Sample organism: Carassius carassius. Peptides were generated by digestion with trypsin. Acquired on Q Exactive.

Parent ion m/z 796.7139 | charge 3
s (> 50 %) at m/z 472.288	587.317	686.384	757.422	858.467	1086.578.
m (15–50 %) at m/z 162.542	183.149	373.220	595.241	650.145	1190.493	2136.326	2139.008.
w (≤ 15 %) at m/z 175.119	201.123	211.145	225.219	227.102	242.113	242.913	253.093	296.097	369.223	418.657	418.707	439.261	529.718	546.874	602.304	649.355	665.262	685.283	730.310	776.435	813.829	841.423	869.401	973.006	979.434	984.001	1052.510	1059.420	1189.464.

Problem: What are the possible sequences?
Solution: DHTNSQFNNMIDLTAVDVPTR
Confidence: confident
Not ruled out: nothing close

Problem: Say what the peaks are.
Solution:
ion	m/z
y1	175.12
b2	253.09
y3	373.22
y4	472.29
b9^2+	529.72
y5	587.32
b10^2+	595.24
b6-H2O	665.26
y6	686.38
y7	757.42
y8	858.47
y10	1086.58
b10	1189.46

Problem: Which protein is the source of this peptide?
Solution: NADH dehydrogenase [ubiquinone] iron-sulfur protein 3, mitochondrial (ndufs3, A0A6P6PPC1, Carassius auratus), residues 95 to 115.

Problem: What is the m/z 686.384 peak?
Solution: The m/z 686.384 peak is y6, meaning the last 6 residues (VDVPTR), charge 1+.

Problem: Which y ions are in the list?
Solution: y1, y3, y4, y5, y6, y7, y8 and y10.

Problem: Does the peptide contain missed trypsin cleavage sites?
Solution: It has none.